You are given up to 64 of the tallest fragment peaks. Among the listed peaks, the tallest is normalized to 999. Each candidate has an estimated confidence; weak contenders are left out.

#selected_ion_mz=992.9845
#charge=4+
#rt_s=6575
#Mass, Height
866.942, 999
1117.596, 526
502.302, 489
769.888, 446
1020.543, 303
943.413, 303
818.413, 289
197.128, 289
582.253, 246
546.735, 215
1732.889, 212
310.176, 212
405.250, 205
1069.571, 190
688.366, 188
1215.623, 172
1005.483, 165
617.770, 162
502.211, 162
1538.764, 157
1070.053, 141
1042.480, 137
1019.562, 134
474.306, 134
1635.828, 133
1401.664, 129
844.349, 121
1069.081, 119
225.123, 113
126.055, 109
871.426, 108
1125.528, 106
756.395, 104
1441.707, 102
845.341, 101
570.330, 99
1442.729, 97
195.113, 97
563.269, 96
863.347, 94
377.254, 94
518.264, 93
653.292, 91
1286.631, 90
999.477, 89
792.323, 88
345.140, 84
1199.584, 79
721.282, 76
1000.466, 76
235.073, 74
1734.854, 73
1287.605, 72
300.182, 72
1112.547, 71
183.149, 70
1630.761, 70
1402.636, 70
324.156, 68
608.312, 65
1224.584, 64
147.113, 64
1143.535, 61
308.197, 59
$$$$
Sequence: SM(ox)TNEAAAASAAAAAATEEPPPPLPPPPEPISTEPVETSR
Confidence: 0.90
Chemical formula: C170H270N44O63S; Intensity explained: 57%; Bonds covered: 14 of 39
Peaks accounted for:
- y16 2+, 866.942
- y21 2+, 1117.596
- internal PPPPL, 502.302
- y14 2+, 769.888
- y19 2+, 1020.543
- y15 2+, 818.413
- internal PV, 197.128
- y16, 1732.889
- internal PPPL, 405.250
- y6, 688.366
- y11, 1215.623
- y9, 1005.483
- y14, 1538.764
- y15, 1635.828
- y20 2+, 1069.081
- y13, 1441.707
- b9-H2O, 845.341
- internal PP, 195.113
- b9, 863.347
- internal PPPPE, 518.264
- b8, 792.323
- internal TNE, 345.140
- b7, 721.282
- b2, 235.073
- internal EPP, 324.156
- y11 2+, 608.312
- internal PPL, 308.197

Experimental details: Protease: trypsin. Fragmentation was done with HCD.